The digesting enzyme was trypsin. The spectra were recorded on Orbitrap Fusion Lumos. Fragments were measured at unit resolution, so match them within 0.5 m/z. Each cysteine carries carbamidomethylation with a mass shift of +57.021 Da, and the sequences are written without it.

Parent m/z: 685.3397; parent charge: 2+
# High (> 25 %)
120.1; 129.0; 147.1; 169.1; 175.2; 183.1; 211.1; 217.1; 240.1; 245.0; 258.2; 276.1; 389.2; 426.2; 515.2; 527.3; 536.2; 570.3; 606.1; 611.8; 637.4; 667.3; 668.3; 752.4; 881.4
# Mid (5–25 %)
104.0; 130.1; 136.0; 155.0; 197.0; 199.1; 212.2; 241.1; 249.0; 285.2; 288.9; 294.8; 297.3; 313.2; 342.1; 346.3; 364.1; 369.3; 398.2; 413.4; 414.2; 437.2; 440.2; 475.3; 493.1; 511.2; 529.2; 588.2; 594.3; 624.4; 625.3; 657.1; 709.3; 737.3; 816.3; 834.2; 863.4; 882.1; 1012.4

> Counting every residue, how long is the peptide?
It contains 11 residues.

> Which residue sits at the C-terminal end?
Lysine (K).

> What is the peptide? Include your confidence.
FPLMEDTFIEK
Assignment confidence: 99%

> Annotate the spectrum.
104.0 is imm. M | 129.0 is y1-H2O | 147.1 is y1 | 217.1 is a2 | 245.0 is b2 | 276.1 is y2 | 389.2 is y3 | 536.2 is y4 | 611.8 is y10^2 | 637.4 is y5 | 752.4 is y6 | 816.3 is b7-H2O | 834.2 is b7 | 863.4 is y7-H2O | 881.4 is y7 | 1012.4 is y8